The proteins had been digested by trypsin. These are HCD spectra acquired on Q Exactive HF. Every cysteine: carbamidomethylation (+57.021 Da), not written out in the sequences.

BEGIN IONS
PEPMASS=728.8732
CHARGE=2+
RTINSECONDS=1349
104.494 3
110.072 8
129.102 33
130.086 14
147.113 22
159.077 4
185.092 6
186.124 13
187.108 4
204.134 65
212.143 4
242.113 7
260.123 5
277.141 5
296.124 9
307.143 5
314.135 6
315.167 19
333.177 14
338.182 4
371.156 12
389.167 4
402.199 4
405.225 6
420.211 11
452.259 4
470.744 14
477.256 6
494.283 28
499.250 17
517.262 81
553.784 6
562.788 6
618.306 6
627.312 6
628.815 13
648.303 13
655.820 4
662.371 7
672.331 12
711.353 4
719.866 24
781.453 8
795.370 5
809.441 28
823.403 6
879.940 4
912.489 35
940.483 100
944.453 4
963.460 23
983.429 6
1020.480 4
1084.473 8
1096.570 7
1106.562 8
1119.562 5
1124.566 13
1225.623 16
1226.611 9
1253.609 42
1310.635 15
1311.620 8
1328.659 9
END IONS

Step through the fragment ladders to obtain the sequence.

The precursor m/z of 728.8732 at charge 2+ translates to a neutral mass of 1455.732 Da.

Take water plus a proton (19.018) as the start and read the y series from the C-terminus:
y1 147.113: +128.095 = K
y2 204.134: +57.021 = G
y3 333.177: +129.043 = E
y4 420.211: +87.034 = S
y5 517.262: +97.051 = P
y6 648.303: +131.041 = M
y7 795.370: +147.067 = F
y9 963.460: +168.090 = a gap consistent with A + P
y10 1119.562: +156.102 = R
Last y -> MH+ (whole peptide): 337.18 = an unread stretch

b series, N-terminal end first, starting from the mass of a proton (1.007):
b(n) 338.182: +337.175 = an unread stretch
b(n) 494.283: +156.101 = R
b(n) 662.371: +168.088 = a gap consistent with A + P
b(n) 809.441: +147.070 = F
b(n) 940.483: +131.042 = M
b(n) 1124.566: +184.083 = a gap consistent with P + S
b(n) 1253.609: +129.043 = E
b(n) 1310.635: +57.026 = G
From: last b ion; to: whole peptide (MH+ - H2O); difference: 128.09 = K

These singly charged ions give only part of the sequence: (337.175 Da)R(168.088 Da)FMPSEGK.

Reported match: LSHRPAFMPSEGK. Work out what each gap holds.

Gap 337.175 -> LSH (337.175)
Gap 168.088 -> PA (168.090)
Peptide mass: 1455.729 Da (calculated).

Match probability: 99%
Identified fragments: y1 147.11 | y2 204.13 | y3 333.18 | y4 420.21 | y5 517.26 | y6 648.30 | y7 795.37 | y9 963.46 | y10 1119.56 | y11^2+ 628.82 | y12^2+ 672.33 | b3 338.18 | b4 494.28 | b6 662.37 | b7 809.44 | b7^2+ 405.23 | b8 940.48 | b8^2+ 470.74 | b10 1124.57 | b10^2+ 562.79 | b11 1253.61 | b11^2+ 627.31 | b12 1310.64 | b12^2+ 655.82 | y1-H2O 129.10 | y1-NH3 130.09 | y2-H2O 186.12 | y2-NH3 187.11 | y3-H2O 315.17 | y4-H2O 402.20 | y5-H2O 499.25 | b4-NH3 477.26 | b10-H2O 1106.56 | b10-H2O^2+ 553.78 | b11-H2O^2+ 618.31 | a8 912.49 | a10 1096.57 | a11 1225.62 | p-H2O^2+ 719.87 | int(PS) 185.09 | int(PSE-H2O) 296.12 | int(PSE) 314.14 | int(PSEG) 371.16 | imm H 110.07